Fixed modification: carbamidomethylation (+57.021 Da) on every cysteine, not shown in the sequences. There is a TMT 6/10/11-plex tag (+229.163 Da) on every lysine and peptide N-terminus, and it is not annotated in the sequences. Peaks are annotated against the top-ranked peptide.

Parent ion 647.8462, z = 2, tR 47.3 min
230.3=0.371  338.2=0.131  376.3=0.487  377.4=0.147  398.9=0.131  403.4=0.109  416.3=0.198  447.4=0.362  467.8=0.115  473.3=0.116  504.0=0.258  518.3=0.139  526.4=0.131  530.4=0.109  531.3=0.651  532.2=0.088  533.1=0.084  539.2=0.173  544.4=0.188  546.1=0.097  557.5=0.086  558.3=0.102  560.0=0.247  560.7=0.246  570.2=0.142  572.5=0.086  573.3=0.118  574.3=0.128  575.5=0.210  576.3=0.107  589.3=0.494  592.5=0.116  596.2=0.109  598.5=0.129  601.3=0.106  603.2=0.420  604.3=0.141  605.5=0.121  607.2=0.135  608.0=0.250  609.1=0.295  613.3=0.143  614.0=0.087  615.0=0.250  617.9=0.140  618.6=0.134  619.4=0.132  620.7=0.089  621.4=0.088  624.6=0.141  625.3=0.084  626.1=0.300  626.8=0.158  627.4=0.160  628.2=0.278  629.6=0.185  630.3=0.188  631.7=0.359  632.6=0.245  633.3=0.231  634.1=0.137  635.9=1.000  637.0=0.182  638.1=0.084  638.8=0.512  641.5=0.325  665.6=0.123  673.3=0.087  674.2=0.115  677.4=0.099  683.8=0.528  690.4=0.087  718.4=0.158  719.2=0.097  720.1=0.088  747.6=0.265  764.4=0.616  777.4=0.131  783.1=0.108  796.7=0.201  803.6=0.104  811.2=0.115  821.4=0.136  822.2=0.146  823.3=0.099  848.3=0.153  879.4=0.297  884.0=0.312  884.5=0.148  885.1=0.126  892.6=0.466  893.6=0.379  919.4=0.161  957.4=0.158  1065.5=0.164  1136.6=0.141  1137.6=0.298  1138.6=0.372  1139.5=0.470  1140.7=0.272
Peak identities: 376.3 -> y1, 447.4 -> y2, 518.3 -> y3, 764.4 -> y5, 879.4 -> y6, 416.3 -> b1, 531.3 -> b2, 777.4 -> b4, 848.3 -> b5, 919.4 -> b6, 638.8 -> precursor-H2O(2+), 377.4 -> y1 13C, 532.2 -> b2 13C
Proposed sequence: WDDMAAK
Confidence: 90%
Mods: only the fixed ones | Calculated mass: 1293.6793 Da | Intensity explained: 19% | Bond coverage: 5 of 6 | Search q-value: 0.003 | Source protein: Bromodomain PHD finger transcription factor (Bptf, A2A654) | Location: 1920-1926

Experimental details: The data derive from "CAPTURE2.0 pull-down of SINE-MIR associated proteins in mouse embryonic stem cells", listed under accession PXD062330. Origin (species): Mus musculus. The sample: strain: embryonic stem cells; material: cells; extract: CAPTURE2.0 biotin pull-down (biotinylated dCas9 with MIR-targeting sgRNAs). Cleavage enzyme: trypsin. The spectra come from Orbitrap Eclipse, and fragmentation was by CID. Low-resolution MS/MS; allow 0.5 m/z on fragment masses.